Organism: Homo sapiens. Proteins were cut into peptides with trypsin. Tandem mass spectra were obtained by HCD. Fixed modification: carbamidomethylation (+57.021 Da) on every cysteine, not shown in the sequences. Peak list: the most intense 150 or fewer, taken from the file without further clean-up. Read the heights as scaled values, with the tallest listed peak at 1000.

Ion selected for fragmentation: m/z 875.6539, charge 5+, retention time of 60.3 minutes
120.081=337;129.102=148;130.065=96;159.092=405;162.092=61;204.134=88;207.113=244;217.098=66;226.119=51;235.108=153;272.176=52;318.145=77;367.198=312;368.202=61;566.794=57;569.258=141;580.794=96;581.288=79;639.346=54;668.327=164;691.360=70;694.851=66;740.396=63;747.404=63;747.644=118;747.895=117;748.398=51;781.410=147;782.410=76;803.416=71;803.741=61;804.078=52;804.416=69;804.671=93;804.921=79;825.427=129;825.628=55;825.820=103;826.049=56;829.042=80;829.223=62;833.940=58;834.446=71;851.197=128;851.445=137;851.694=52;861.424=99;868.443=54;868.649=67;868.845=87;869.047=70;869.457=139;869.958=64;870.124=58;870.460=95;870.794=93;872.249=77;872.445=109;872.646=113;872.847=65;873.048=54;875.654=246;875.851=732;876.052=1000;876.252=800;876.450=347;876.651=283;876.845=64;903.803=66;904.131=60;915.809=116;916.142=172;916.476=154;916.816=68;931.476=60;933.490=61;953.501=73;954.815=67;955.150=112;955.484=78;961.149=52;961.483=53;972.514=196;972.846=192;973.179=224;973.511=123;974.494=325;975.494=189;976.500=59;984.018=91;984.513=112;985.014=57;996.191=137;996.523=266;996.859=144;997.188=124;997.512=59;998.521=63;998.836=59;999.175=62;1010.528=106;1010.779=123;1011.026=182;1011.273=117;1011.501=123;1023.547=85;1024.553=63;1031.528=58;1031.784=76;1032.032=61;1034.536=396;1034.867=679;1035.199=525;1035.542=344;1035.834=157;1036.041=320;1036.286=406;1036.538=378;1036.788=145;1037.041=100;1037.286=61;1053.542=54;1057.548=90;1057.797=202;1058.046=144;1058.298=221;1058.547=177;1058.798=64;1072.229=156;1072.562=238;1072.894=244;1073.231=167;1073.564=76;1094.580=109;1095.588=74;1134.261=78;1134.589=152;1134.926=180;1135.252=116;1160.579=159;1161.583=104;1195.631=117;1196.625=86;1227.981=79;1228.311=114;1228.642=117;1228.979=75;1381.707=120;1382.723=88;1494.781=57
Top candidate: FSTGGDKPAIWLDAGIHAREWVTQATALWTANKIVSDYGK (99%)
Modified residues: none; Precursor error: +2.2 ppm; Matched intensity: 68%; Backbone bonds with an ion: 25 of 39; Source protein: Carboxypeptidase A2 (CPA2, P48052); Stretches of unproven order: F1-S2, T3-K7, P8-A9, A18-V22, T26-A27, N32-K33, S36-D37, G39-K40
Ions assigned: {"204.134": "y2+", "367.198": "y3+", "569.258": "y5+", "668.327": "y6+", "781.410": "y7+", "1023.547": "y9+", "1094.580": "y10+", "1195.631": "y11+", "1381.707": "y12+", "691.360": "y12++", "1494.781": "y13+", "747.895": "y13++", "833.940": "y15++", "869.457": "y16++", "933.490": "y17++", "984.018": "y18++", "870.124": "y23+++", "915.809": "y24+++", "953.501": "y25+++", "972.514": "y26+++", "996.191": "y27+++", "1034.536": "y28+++", "1072.229": "y29+++", "1134.261": "y30+++", "1227.981": "y33+++", "235.108": "b2+", "861.424": "b9+", "974.494": "b10+", "1160.579": "b11+", "580.794": "b11++", "694.851": "b13++", "803.416": "b22+++", "998.521": "b28+++", "129.102": "y1-H2O+", "825.427": "y15-NH3++", "217.098": "b2-H2O+", "318.145": "b3-H2O+", "1053.542": "b20-NH3++", "207.113": "a2+", "872.249": "precursor-NH3^5", "875.654": "precursor^5", "120.081": "F immonium", "159.092": "W immonium", "368.202": "y3+ iso1", "748.398": "y13++ iso1", "782.410": "y7+ iso1", "834.446": "y15++ iso1", "869.958": "y16++ iso1", "870.460": "y23+++ iso1", "870.794": "y23+++ iso2", "872.445": "precursor-NH3^5 iso1", "872.646": "precursor-NH3^5 iso2", "872.847": "precursor-NH3^5 iso3", "875.851": "precursor^5 iso1", "876.052": "precursor^5 iso2", "876.252": "precursor^5 iso3", "916.142": "y24+++ iso1", "916.476": "y24+++ iso2", "916.816": "y24+++ iso3", "972.846": "y26+++ iso1", "973.179": "y26+++ iso2", "973.511": "y26+++ iso3", "975.494": "b10+ iso1", "976.500": "b10+ iso2", "984.513": "y18++ iso1", "985.014": "y18++ iso2", "996.523": "y27+++ iso1", "996.859": "y27+++ iso2", "997.188": "y27+++ iso3", "1024.553": "y9+ iso1", "1034.867": "y28+++ iso1", "1035.199": "y28+++ iso2", "1035.542": "y28+++ iso3", "1072.562": "y29+++ iso1", "1072.894": "y29+++ iso2", "1073.231": "y29+++ iso3", "1095.588": "y10+ iso1", "1134.589": "y30+++ iso1", "1134.926": "y30+++ iso2", "1135.252": "y30+++ iso3", "1161.583": "b11+ iso1", "1196.625": "y11+ iso1", "1228.311": "y33+++ iso1", "1228.642": "y33+++ iso2", "1228.979": "y33+++ iso3"}